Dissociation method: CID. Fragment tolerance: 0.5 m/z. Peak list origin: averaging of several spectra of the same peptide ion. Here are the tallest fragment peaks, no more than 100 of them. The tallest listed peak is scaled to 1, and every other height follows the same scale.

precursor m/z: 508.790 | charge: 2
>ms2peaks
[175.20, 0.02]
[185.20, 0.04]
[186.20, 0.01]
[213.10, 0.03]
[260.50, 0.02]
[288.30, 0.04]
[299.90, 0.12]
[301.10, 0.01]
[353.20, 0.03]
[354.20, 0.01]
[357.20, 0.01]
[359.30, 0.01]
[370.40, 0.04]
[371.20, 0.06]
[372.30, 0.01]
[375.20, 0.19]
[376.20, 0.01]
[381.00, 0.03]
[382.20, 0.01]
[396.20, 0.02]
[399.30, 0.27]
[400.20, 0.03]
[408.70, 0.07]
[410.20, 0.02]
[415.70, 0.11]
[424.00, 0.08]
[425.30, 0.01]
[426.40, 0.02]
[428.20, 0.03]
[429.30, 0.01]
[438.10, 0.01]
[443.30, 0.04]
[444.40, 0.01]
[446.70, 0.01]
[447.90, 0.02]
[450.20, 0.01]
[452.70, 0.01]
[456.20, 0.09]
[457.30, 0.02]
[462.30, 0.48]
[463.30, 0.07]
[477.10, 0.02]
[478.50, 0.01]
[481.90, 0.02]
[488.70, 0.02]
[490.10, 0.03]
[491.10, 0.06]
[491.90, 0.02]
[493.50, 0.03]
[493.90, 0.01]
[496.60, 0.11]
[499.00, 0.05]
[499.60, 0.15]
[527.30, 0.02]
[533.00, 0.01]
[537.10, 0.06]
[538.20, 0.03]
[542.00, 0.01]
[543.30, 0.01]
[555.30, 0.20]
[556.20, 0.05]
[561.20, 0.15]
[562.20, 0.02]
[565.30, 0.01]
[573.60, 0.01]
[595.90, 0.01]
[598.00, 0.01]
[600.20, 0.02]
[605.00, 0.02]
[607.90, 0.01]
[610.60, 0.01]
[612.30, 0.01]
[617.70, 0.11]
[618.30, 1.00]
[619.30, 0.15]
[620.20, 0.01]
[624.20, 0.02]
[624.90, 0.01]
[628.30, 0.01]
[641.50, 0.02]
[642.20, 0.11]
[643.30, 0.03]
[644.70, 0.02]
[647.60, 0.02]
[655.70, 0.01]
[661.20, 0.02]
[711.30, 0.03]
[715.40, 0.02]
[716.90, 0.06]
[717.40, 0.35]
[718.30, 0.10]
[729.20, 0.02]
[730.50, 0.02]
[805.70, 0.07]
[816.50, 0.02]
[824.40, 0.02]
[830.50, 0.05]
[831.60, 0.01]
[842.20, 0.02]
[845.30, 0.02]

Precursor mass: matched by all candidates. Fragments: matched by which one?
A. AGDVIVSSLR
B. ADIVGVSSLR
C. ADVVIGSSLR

Choice B (ADIVGVSSLR). The b and y ion matches total 11 for A, 17 for B and 11 for C.

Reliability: 99%
Fragment matches: {"288.30": "y2", "371.20": "a4", "375.20": "y3", "376.20": "y3 iso1", "399.30": "b4", "400.20": "b4 iso1", "415.70": "y8^2", "428.20": "a5", "456.20": "b5", "457.30": "b5 iso1", "462.30": "y4", "463.30": "y4 iso1", "499.60": "prec-H2O^2", "555.30": "b6", "556.20": "b6 iso1", "561.20": "y5", "562.20": "y5 iso1", "618.30": "y6", "619.30": "y6 iso1", "624.20": "b7-H2O", "642.20": "b7", "643.30": "b7 iso1", "711.30": "b8-H2O", "717.40": "y7", "718.30": "y7 iso1", "830.50": "y8", "831.60": "y8 iso1"}